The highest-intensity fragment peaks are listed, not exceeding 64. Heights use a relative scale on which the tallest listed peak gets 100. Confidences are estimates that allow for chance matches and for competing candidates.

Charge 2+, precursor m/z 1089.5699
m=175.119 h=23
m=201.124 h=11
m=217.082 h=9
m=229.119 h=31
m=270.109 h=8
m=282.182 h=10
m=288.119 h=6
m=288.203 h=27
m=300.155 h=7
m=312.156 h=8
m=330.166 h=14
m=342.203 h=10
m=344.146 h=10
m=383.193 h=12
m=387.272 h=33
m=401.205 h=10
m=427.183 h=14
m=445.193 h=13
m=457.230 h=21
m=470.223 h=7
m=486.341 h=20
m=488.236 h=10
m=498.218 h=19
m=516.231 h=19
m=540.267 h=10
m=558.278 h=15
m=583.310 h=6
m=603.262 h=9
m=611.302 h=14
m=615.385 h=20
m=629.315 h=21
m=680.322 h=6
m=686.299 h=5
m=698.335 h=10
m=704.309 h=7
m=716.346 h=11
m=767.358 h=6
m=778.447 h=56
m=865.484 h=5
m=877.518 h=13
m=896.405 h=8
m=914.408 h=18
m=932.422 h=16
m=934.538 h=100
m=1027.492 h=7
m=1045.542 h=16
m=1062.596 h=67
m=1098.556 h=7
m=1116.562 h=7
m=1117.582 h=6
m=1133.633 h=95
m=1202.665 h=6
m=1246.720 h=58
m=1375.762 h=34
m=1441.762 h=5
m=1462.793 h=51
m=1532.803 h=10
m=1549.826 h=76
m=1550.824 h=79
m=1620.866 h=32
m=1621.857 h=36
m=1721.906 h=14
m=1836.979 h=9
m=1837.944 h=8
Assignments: 175.119 is y1, 288.203 is y2, 387.272 is y3, 486.341 is y4, 615.385 is y5, 778.447 is y6, 877.518 is y7, 934.538 is y8, 1062.596 is y9, 1133.633 is y10, 1246.720 is y11, 1375.762 is y12, 1462.793 is y13, 1549.826 is y14, 1620.866 is y15, 1721.906 is y16, 229.119 is b2, 342.203 is b3, 457.230 is b4, 558.278 is b5, 629.315 is b6, 716.346 is b7, 932.422 is b9, 1532.803 is y14-NH3, 540.267 is b5-H2O, 611.302 is b6-H2O, 698.335 is b7-H2O, 914.408 is b9-H2O, 1027.492 is b10-H2O, 201.124 is a2, 217.082 is int. DT, 270.109 is int. DTA-H2O, 288.119 is int. DTA, 312.156 is int. LDT-H2O, 330.166 is int. LDT, 344.146 is int. DLD, 401.205 is int. LDTA, 445.193 is int. DLDT, 1550.824 is y14 13C, 1621.857 is y15 13C
Proposed peptides: {"LDLDTASSELAQGVYEVVLR": "near certain"}
Mods: none; Chemical formula: C95H156N24O34; Calculated mass: 2177.1216 Da; Precursor mass error: +1.7 ppm; Explained intensity: 84%; Bond coverage: 18 of 19; Source protein: Protein-export protein SecB (secB, Q7MY53); Organism: Photorhabdus laumondii

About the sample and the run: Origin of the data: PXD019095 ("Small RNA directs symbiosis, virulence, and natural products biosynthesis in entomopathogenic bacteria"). Taxonomy: Photorhabdus laumondii. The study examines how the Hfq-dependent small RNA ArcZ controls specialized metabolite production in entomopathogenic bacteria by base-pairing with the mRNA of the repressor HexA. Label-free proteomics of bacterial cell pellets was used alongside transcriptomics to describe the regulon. The proteins had been digested by trypsin. Instrument: Q Exactive.